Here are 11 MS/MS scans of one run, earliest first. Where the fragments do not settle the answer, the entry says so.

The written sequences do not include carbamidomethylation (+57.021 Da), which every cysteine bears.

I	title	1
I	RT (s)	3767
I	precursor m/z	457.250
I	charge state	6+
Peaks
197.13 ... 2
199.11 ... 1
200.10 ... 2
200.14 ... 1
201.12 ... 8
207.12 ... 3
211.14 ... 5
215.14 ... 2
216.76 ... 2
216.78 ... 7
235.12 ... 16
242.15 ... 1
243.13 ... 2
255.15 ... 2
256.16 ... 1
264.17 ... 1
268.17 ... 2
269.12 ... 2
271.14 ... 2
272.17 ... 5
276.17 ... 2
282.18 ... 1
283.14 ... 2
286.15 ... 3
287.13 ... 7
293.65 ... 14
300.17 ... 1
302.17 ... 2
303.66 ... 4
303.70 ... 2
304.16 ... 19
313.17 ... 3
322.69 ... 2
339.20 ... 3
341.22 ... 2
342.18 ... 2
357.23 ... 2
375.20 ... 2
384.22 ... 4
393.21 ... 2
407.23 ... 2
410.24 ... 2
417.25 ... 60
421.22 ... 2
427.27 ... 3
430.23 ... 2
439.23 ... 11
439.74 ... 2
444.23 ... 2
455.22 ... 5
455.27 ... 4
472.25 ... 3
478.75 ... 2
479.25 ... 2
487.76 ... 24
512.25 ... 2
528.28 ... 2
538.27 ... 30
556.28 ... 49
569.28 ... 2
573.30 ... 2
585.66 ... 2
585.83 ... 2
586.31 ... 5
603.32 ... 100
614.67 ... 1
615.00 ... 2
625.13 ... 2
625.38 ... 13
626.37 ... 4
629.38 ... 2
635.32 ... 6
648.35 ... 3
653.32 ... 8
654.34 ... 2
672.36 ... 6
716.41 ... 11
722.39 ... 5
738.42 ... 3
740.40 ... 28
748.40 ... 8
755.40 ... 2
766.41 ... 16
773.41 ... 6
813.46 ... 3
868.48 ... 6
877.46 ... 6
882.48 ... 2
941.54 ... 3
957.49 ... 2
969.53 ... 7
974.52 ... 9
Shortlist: {"TLSEGLAM(+15.99)ILRELTDKSNIEVVYK": 0.60}
Explained peaks: 197.13 (b2-18); 215.14 (b2); 302.17 (b3); 648.35 (y11^2); 654.34 (b7-18); 672.36 (b7); 722.39 (b13^2); 755.40 (b8-64); 868.48 (b9-64)
Looks chimeric with: KYYTPLWLER (3+), giving 304.16 (y2); 417.25 (y3); 556.28 (b4); 603.32 (y4); 716.41 (y5); 766.41 (b6)

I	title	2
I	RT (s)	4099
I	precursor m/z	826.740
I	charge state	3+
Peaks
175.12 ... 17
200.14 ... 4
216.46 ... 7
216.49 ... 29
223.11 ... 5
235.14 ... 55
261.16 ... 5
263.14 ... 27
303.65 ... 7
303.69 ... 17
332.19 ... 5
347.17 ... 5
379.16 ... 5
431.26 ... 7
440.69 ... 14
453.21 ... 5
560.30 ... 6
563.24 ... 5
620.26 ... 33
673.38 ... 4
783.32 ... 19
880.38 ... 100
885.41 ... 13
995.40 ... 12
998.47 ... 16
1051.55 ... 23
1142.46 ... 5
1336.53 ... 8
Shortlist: {"KLDNNADNLSDQVSYQLEVANK": 0.90}
Explained peaks: 261.16 (y2); 332.19 (y3); 431.26 (y4); 560.30 (y5); 673.38 (y6); 885.41 (b8); 1051.55 (y9)

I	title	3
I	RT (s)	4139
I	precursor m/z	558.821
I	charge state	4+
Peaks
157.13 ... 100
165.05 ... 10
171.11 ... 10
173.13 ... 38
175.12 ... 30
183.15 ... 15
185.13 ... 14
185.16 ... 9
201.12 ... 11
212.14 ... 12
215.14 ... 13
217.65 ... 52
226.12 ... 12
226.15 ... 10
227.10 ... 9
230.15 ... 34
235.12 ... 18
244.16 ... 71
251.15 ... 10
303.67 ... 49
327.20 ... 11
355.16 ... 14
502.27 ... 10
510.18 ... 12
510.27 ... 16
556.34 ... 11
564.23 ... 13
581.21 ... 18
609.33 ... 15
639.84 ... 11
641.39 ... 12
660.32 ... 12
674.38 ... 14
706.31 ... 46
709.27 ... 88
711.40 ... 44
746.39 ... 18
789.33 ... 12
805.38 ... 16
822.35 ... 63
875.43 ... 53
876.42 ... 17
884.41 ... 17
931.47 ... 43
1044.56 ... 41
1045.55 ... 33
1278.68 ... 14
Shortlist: {"AITKLNVITPHIGYPEQLPK": 0.90}
Explained peaks: 157.13 (a2); 185.13 (b2); 226.15 (y2-18); 244.16 (y2); 327.20 (LNV internal); 355.16 (PEQ internal); 639.84 (y11^2); 641.39 (b6); 711.40 (y6); 931.47 (y8); 1044.56 (y9); 1278.68 (y11)

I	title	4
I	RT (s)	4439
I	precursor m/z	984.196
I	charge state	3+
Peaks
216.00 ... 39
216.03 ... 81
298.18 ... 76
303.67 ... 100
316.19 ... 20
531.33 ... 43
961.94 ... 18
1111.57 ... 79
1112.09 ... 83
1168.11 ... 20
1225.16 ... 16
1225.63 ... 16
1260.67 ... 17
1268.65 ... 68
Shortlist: {"TTLVSNLGSTNVVHQALIRNDADIAATR": 0.60}
Explained peaks: 298.18 (b3-18); 316.19 (b3); 531.33 (y5); 1111.57 (y21^2); 1168.11 (y22^2); 1225.16 (y23^2); 1268.65 (y24^2)

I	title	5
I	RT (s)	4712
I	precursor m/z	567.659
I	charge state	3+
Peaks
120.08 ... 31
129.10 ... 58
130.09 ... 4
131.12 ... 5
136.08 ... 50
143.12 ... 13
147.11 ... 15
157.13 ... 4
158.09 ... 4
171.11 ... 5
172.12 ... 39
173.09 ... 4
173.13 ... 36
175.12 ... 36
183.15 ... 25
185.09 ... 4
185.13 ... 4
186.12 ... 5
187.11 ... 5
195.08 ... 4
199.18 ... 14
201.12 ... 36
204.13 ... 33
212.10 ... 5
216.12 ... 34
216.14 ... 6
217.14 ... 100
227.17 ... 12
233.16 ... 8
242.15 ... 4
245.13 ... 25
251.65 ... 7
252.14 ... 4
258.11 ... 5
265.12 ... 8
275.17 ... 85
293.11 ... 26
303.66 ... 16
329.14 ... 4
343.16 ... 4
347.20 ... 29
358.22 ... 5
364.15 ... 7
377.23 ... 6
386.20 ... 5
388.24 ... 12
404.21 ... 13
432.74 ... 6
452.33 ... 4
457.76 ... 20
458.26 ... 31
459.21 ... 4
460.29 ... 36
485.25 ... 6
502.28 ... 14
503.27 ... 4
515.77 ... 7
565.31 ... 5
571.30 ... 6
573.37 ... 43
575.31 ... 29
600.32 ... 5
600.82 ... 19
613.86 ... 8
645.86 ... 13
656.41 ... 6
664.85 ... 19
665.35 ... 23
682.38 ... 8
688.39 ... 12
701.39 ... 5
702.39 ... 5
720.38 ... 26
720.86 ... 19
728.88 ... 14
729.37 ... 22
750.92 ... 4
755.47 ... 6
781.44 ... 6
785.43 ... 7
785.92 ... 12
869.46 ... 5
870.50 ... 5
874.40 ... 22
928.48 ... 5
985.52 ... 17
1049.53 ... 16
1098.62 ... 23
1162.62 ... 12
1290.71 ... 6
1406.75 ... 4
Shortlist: {"ISPIKLDDVM(+15.99)LITAR": 0.99}
Explained peaks: 158.09 (y1-17); 173.13 (a2); 175.12 (y1); 201.12 (b2); 347.20 (y3); 432.74 (b8-18^2); 460.29 (y4); 573.37 (y5); 613.86 (y11-64^2); 645.86 (y11^2); 656.41 (y6-64); 682.38 (PIKLDD internal); 702.39 (y12^2); 750.92 (y13^2); 755.47 (y7-64); 785.43 (y14-18^2); 785.92 (y14-17^2); 870.50 (y8-64); 1049.53 (y9); 1098.62 (y10-64); 1162.62 (y10); 1290.71 (y11)

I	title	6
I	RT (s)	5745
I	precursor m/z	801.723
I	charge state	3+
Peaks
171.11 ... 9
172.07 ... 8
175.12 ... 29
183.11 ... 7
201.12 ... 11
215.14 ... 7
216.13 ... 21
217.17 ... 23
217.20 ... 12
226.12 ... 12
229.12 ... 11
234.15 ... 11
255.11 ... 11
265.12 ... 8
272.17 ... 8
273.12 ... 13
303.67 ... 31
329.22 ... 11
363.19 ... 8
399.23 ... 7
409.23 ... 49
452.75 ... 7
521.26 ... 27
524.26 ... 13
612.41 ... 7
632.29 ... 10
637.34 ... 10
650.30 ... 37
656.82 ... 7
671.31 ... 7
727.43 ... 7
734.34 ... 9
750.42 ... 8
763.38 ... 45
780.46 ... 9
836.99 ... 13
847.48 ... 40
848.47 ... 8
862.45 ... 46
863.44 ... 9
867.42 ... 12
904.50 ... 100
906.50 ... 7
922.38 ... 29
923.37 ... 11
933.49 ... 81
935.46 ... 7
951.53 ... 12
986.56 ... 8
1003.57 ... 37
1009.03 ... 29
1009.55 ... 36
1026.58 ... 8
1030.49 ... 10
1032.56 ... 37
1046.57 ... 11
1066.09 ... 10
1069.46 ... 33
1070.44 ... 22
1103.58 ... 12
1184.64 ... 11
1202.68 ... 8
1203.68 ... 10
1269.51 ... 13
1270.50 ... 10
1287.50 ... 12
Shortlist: {"KYEQDEEFMSLVGPLIDHPR": 0.99}
Explained peaks: 175.12 (y1); 272.17 (y2); 409.23 (y3); 452.75 (y8^2); 524.26 (y4); 637.34 (y5); 750.42 (y6); 847.48 (y7); 904.50 (y8); 922.38 (b7); 1003.57 (y9); 1069.46 (b8); 1203.68 (y11); 1269.51 (b10-18); 1270.50 (b10-17); 1287.50 (b10)
Looks chimeric with: SKIIGIDLGTTNSAVAVLEGTESK (3+), giving 216.13 (b2); 234.15 (y2); 329.22 (b3); 363.19 (y3); 521.26 (y5); 612.41 (b6); 650.30 (y6); 763.38 (y7); 862.45 (y8); 933.49 (y9); 1032.56 (y10)

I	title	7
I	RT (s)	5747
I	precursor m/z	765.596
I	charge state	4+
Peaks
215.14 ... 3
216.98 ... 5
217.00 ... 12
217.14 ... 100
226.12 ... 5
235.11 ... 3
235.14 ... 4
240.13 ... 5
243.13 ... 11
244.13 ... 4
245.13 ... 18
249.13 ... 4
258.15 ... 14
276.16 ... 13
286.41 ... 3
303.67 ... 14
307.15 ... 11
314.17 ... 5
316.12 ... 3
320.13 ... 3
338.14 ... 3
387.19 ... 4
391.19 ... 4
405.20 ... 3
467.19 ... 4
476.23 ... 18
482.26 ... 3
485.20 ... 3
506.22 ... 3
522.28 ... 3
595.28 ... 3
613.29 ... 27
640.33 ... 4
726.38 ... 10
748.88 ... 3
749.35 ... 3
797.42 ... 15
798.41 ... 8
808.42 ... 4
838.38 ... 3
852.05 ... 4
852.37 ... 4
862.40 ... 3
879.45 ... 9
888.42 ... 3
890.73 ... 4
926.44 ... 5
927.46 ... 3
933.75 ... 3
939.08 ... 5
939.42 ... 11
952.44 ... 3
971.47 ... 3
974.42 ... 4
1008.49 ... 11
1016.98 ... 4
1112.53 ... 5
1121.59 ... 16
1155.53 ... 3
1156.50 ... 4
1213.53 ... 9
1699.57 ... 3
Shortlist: {"MIFDKDNYEEYDREVWEAIHAEEK": 0.99}
Explained peaks: 217.14 (a2); 244.13 (DK internal); 245.13 (b2); 258.15 (y2-18); 276.16 (y2); 307.15 (y5^2); 314.17 (EAI internal); 320.13 (HAE-18 internal); 338.14 (HAE internal); 387.19 (y3-18); 391.19 (FDK internal); 405.20 (y3); 467.19 (HAEE internal); 476.23 (y4); 506.22 (FDKD internal); 595.28 (y5-18); 613.29 (y5); 726.38 (y6); 748.88 (y12^2); 797.42 (y7); 926.44 (y8); 939.08 (y22^3); 939.42 (y22^3 13C); 952.44 (y15^2); 974.42 (b15^2); 1016.98 (y16^2); 1112.53 (y9); 1155.53 (y18^2); 1156.50 (b9)

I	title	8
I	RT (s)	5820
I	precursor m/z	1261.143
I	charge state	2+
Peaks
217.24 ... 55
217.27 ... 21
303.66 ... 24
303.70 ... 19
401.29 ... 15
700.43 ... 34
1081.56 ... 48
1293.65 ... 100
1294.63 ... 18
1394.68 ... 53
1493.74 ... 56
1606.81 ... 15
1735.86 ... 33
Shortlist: {"AITQDGSIEIVTPDHEDALDILR": 0.90}
Explained peaks: 401.29 (y3); 700.43 (y6); 1081.56 (y9); 1293.65 (y11); 1394.68 (y12); 1493.74 (y13); 1606.81 (y14); 1735.86 (y15)

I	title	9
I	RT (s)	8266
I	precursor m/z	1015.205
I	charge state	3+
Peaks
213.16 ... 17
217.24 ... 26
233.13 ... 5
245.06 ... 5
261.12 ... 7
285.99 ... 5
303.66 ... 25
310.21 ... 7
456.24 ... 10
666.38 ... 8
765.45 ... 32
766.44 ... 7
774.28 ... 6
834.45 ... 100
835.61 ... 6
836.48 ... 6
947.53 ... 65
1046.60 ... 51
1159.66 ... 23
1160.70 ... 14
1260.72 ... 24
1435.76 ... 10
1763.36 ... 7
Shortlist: {"VLGADPLVASGIGEEDM(+15.99)LTLVLPYIQSAR": 0.90}
Explained peaks: 213.16 (b2); 261.12 (PY internal); 310.21 (PLV internal); 456.24 (b5); 666.38 (b7); 765.45 (b8); 834.45 (y7); 836.48 (b9); 947.53 (y8); 1046.60 (y9); 1260.72 (y11)

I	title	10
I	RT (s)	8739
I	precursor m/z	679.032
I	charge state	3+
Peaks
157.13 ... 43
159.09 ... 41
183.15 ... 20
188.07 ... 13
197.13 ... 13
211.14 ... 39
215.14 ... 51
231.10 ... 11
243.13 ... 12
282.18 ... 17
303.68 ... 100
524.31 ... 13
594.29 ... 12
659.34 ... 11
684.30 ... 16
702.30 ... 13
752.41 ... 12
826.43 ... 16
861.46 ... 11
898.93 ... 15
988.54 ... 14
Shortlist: {"EIASDWLPLAIEVEHVTL": 0.60}
Explained peaks: 159.09 (immonium W); 215.14 (a2); 243.13 (b2); 282.18 (PLA internal); 524.31 (PLAIE internal); 684.30 (b6-18); 702.30 (b6); 826.43 (y7); 861.46 (y15^2)

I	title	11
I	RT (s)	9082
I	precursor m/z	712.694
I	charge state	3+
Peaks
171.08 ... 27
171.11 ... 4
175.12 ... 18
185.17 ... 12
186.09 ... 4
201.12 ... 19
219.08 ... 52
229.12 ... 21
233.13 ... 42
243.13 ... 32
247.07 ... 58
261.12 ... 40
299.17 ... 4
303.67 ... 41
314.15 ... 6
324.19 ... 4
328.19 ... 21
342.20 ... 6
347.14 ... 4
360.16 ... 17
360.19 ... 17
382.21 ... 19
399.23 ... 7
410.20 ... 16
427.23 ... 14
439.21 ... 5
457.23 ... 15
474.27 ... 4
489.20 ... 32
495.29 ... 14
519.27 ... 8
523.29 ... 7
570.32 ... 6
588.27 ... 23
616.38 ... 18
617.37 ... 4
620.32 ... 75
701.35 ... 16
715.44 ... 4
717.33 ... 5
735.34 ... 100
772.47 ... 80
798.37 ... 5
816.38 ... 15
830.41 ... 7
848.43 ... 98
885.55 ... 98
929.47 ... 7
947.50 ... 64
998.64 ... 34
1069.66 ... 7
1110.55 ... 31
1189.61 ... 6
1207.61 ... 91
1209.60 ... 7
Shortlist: {"DMLEVLDIPYVIDTNMVR": 0.99}
Explained peaks: 175.12 (y1); 201.12 (EV-28 internal); 219.08 (a2); 229.12 (EV internal); 233.13 (PY-28 internal); 243.13 (LE internal); 247.07 (b2); 261.12 (PY internal); 324.19 (LEV-18 internal); 328.19 (VLD internal); 342.20 (LEV internal); 347.14 (TNM internal); 360.16 (b3); 360.19 (PYV internal); 457.23 (EVLD internal); 489.20 (b4); 519.27 (y4); 588.27 (b5); 620.32 (y5); 701.35 (b6); 717.33 (y6-18); 735.34 (y6); 798.37 (b7-18); 816.38 (b7); 848.43 (y7); 929.47 (b8); 947.50 (y8); 1110.55 (y9); 1189.61 (y10-18); 1207.61 (y10)
Looks chimeric with: LGANAILGVSIAVAR (2+), giving 171.11 (b2); 427.23 (b5); 616.38 (y6); 772.47 (y8); 885.55 (y9)

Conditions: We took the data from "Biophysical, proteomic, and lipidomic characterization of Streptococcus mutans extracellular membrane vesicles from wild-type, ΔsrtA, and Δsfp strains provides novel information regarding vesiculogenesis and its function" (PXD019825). Sampled organism(s): Streptococcus mutans serotype C. Cleaved with trypsin. Spectra were acquired on Q Exactive HF.